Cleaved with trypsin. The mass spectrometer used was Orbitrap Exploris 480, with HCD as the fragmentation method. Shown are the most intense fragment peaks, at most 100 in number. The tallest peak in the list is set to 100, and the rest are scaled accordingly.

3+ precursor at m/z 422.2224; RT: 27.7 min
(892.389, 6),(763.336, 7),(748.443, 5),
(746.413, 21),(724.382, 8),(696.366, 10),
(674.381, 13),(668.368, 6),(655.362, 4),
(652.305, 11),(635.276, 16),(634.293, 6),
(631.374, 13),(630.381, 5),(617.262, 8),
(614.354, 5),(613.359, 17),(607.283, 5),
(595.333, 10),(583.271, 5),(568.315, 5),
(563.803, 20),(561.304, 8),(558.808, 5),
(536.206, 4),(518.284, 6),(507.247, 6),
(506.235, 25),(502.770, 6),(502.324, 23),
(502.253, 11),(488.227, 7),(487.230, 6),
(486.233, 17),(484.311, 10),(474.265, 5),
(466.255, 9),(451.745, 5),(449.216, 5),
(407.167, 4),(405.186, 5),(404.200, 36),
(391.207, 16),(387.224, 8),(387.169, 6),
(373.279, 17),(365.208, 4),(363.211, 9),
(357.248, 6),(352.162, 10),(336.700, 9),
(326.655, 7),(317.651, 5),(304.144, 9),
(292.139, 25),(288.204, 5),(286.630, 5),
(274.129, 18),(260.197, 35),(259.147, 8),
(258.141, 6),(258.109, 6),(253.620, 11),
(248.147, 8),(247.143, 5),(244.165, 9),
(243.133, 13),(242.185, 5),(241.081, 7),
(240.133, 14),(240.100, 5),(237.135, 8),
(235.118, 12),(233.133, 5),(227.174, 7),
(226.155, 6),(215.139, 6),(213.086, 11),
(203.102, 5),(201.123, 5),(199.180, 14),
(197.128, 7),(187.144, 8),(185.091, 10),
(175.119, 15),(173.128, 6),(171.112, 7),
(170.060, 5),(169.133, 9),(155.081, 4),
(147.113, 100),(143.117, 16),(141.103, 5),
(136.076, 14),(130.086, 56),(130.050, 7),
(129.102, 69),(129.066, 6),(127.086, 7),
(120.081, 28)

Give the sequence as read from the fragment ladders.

The precursor ion (m/z 422.2224, charge 3+) has a neutral mass of 1263.645 Da.

y series, C-terminal residue first, counted from water plus a proton (19.018):
y1 147.113: +128.095 = K
y2 260.197: +113.084 = L/I
y3 373.279: +113.082 = L/I
y4 502.324: +129.045 = E
y5 630.381: +128.057 = Q
Gap between the last y ion and the whole peptide (MH+): 634.27 = a gap (residues unknown)

Here is the b series, read from the N-terminus and starting from a proton (1.007):
b2 155.081: +154.074 = a gap that may be G + P (this step gives no order)
b3 292.139: +137.058 = H
b4 391.207: +99.068 = V
b5 506.235: +115.028 = D
b6 635.276: +129.041 = E
b7 763.336: +128.060 = Q

So far the sequence reads [gap 154.074]HVDEQELLK, with masses in place of the unread parts. Each L may be isoleucine.

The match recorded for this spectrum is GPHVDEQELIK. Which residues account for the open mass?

- GP: calculated 154.074, observed 154.074
Peptide mass: 1263.646 Da (calculated).

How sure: firm
Ions assigned: a_2 at 127.086 | y_1-H2O at 129.102 | y_1-NH3 at 130.086 | y_1 at 147.113 | b_2 at 155.081 | y_3 2+ at 187.144 | y_2-H2O at 242.185 | b_5 2+ at 253.620 | y_2 at 260.197 | b_3-H2O at 274.129 | b_3 at 292.139 | int. HVD at 352.162 | a_4 at 363.211 | y_3 at 373.279 | b_4 at 391.207 | int. PHVD at 449.216 | y_4-H2O at 484.311 | b_5-H2O at 488.227 | y_4 at 502.324 | b_5 at 506.235 | a_6 at 607.283 | y_5-NH3 at 613.359 | b_6-H2O at 617.262 | y_5 at 630.381 | b_6 at 635.276 | b_7 at 763.336